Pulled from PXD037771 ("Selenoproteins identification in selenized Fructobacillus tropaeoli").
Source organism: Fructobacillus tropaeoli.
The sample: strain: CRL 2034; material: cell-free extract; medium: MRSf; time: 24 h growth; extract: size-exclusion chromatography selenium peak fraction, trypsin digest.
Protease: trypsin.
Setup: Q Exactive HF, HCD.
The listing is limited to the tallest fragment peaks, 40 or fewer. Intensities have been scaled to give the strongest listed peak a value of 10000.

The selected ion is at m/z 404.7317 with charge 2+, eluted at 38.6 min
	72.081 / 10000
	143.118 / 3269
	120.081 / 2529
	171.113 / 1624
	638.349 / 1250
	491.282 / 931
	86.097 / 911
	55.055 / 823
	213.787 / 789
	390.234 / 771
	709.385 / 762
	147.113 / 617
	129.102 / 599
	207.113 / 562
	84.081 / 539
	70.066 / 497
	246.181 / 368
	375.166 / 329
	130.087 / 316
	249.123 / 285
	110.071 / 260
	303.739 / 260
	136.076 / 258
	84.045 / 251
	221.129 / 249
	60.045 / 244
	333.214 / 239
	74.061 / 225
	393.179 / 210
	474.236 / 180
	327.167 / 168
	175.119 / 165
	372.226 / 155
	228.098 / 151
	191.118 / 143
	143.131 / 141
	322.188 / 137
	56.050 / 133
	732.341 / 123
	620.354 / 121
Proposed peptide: VAFTGSVK
How sure: 0.99
Calculated monoisotopic mass: 807.4491 Da
Precursor mass error: -0.3 ppm
Matched intensity: 80%
Bond coverage: 7 of 7
Species: Fructobacillus tropaeoli
Peak labels:
	72.081 / 10000 [imm V]
	143.118 / 3269 [a2]
	120.081 / 2529 [imm F]
	171.113 / 1624 [b2]
	638.349 / 1250 [y6]
	491.282 / 931 [y5]
	86.097 / 911 [unassigned]
	55.055 / 823 [unassigned]
	213.787 / 789 [unassigned]
	390.234 / 771 [y4]
	709.385 / 762 [y7]
	147.113 / 617 [y1]
	129.102 / 599 [y1-H2O]
	207.113 / 562 [unassigned]
	84.081 / 539 [imm K-NH3]
	70.066 / 497 [unassigned]
	246.181 / 368 [y2]
	375.166 / 329 [unassigned]
	130.087 / 316 [y1-NH3]
	249.123 / 285 [internal FT]
	110.071 / 260 [unassigned]
	303.739 / 260 [unassigned]
	136.076 / 258 [unassigned]
	84.045 / 251 [unassigned]
	221.129 / 249 [internal FT-CO]
	60.045 / 244 [imm S]
	333.214 / 239 [y3]
	74.061 / 225 [imm T]
	393.179 / 210 [internal FTGS]
	474.236 / 180 [unassigned]
	327.167 / 168 [unassigned]
	175.119 / 165 [unassigned]
	372.226 / 155 [y4-H2O]
	228.098 / 151 [unassigned]
	191.118 / 143 [unassigned]
	143.131 / 141 [unassigned]
	322.188 / 137 [unassigned]
	56.050 / 133 [unassigned]
	732.341 / 123 [unassigned]
	620.354 / 121 [unassigned]